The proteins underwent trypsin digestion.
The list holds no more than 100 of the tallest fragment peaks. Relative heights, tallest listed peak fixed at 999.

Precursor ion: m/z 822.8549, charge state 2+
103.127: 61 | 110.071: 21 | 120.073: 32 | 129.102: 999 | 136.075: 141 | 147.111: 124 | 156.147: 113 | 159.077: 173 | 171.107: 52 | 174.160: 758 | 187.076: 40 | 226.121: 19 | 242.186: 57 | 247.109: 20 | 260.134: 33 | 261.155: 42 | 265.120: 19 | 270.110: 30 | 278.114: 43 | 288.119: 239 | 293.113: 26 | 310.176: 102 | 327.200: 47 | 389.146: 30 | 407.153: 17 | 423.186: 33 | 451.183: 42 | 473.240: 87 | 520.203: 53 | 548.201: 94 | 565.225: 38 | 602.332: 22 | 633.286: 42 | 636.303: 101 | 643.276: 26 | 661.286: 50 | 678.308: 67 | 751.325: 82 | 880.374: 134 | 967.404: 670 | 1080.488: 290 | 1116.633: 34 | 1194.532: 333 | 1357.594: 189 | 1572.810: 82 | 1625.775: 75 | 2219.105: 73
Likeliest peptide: TGEYNLSEDYYYK
ID confidence: almost certain
Precursor mass error: -2.4 ppm
Matched intensity: 71%
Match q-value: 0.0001
Order not shown by the fragments: T1-G2
Peak identities:
y1 +K 147.111
y2 +Y 310.176
y3 +Y 473.240
y4 +Y 636.303
y5 +D 751.325
y6 +E 880.374
y7 +S 967.404
y8 +L 1080.488
y9 +N 1194.532
y10 +Y 1357.594
b2 +TG 159.077
b3 +E 288.119
b4 +Y 451.183
b5 +N 565.225
b6 +L 678.308
y1-H2O 129.102
b3-H2O 270.110
b5-NH3 548.201
b6-NH3 661.286
a4 423.186
int EY-CO 265.120
int YN 278.114
int EY 293.113
int EYN-H2O 389.146
int EYN 407.153
imm Y 136.075